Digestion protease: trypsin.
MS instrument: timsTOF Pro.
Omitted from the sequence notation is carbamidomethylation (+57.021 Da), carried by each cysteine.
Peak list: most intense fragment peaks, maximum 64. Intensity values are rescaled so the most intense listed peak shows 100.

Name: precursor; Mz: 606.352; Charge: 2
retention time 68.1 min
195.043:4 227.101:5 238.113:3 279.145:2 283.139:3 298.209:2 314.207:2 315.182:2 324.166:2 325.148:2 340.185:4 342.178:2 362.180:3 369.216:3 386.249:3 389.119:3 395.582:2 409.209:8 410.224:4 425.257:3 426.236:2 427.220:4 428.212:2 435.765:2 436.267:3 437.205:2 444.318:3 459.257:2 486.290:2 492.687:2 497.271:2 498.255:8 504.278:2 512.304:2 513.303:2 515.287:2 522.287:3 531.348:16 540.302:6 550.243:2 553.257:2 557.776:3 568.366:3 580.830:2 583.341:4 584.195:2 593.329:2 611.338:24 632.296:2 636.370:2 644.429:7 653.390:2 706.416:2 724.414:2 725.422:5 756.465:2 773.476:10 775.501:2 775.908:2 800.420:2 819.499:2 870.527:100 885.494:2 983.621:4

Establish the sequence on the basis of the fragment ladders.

For precursor m/z 606.352 and charge 2+: neutral mass 1210.689 Da.

Reading the y ions from the C-terminus, with water plus a proton (19.018) as the start:
y 444.318: +425.300 = a gap (residues unknown)
y 531.348: +87.030 = S
y 644.429: +113.081 = L/I
y 773.476: +129.047 = E
y 870.527: +97.051 = P
y 983.621: +113.094 = L/I
Delta mass, final y ion to intact peptide (MH+): 228.08 = possibly M + P, or N + N

Result: <228.08>LPELS<425.300>, incomplete where a mass is shown. L = Leu or Ile.

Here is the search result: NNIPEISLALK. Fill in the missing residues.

- NN: calculated 228.086, observed 228.08
- LALK: calculated 425.300, observed 425.300
Its calculated mass is 1210.692 Da, and the precursor gives 1210.689.

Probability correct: 0.99
Annotated peaks:
870.527,y8
611.338,internal-PEISLA
531.348,y5
773.476,y7
644.429,y6
540.302,internal-PEISL
227.101,internal-PE
983.621,y9
340.185,internal-IPE
427.220,internal-PEIS
444.318,y4
314.207,y3-NH3
756.465,y7-NH3
342.178,b3
435.765,y8++
325.148,b3-NH3
324.166,b3-H2O